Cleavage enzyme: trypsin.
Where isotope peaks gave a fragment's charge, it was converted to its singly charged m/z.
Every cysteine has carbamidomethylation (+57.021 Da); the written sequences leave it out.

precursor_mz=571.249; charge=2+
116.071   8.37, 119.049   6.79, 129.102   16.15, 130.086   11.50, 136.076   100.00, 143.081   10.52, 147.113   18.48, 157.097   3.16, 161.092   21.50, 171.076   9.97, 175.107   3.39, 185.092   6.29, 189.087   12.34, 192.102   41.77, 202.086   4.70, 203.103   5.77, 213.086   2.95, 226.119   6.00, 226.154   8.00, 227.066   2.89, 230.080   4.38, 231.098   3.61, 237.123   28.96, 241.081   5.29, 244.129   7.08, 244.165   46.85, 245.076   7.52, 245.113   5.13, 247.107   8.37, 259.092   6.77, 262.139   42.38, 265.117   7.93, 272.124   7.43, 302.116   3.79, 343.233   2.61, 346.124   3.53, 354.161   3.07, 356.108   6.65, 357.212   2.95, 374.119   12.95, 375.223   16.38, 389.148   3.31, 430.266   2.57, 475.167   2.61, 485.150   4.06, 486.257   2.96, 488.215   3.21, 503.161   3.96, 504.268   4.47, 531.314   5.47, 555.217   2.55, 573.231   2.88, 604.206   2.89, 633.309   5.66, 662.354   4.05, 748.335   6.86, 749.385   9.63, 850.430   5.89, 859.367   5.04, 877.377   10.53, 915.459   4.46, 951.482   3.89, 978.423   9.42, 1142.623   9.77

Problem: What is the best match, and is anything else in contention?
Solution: YTEDEELN[Deamidated]K
Match confidence: 0.99
Competing matches: none close

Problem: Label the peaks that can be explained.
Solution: y1 147.113, y2 262.139, y3 375.223, y4 504.268, y5 633.309, y6 748.335, y7 877.377, y8 978.423, b2 265.117, y1-H2O 129.102, y1-NH3 130.086, y2-H2O 244.129, y2-NH3 245.113, y3-H2O 357.212, y4-H2O 486.257, y7-H2O 859.367, b2-H2O 247.107, a2 237.123, internal-TE-CO 203.103, internal-TE-H2O 213.086, internal-ED-H2O 227.066, internal-TE 231.098, internal-EE-H2O 241.081, internal-ED 245.076, internal-EE 259.092, internal-TED 346.124, internal-EDE-H2O 356.108, internal-EDE 374.119, internal-TEDE 475.167, internal-EDEE 503.161, immonium Y 136.076

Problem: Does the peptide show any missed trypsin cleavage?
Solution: Missed cleavages: none.

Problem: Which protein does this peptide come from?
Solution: Heat shock protein 83 (A0A6M3Z4U2, Spodoptera frugiperda), residues 270 to 278 (other genes whose proteins hold it: 3).

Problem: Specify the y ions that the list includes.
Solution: y1, y2, y3, y4, y5, y6, y7 and y8.